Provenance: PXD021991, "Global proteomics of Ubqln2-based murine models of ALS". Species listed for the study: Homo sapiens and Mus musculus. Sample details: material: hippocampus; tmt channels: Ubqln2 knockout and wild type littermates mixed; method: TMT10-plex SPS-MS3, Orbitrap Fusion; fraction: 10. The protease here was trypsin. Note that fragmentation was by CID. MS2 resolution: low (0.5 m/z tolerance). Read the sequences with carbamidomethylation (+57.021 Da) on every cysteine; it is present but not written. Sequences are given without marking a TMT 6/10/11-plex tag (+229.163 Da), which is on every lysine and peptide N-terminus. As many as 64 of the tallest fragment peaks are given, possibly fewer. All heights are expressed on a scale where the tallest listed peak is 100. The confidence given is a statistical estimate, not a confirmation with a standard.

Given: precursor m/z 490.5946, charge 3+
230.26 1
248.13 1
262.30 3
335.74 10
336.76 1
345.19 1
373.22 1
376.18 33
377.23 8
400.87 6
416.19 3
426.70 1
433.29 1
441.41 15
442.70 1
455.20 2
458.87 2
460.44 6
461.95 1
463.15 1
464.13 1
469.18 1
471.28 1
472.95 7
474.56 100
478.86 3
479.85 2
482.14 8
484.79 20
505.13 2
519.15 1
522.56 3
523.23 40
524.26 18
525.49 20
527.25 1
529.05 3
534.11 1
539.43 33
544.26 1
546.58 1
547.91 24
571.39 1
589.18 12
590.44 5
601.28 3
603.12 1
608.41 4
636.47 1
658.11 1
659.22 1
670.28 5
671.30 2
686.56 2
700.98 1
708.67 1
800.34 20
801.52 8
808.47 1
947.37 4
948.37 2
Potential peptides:
1. EDDPNFFK (confidence 98%)
PTMs: only the fixed ones | Calculated mass: 1468.7604 Da | Precursor error: +1.1 ppm | Cleavages seen: 4 of 7
Assignments: 262.30 = y2++, 335.74 = y3++, 376.18 = y1, 377.23 = y1 iso1, 441.41 = y5++, 474.56 = b6++, 484.79 = prec-H2O+++, 523.23 = y2, 524.26 = y2 iso1, 547.91 = b7++, 589.18 = b3, 670.28 = y3, 671.30 = y3 iso1, 800.34 = b5, 801.52 = b5 iso1, 947.37 = b6, 948.37 = b6 iso1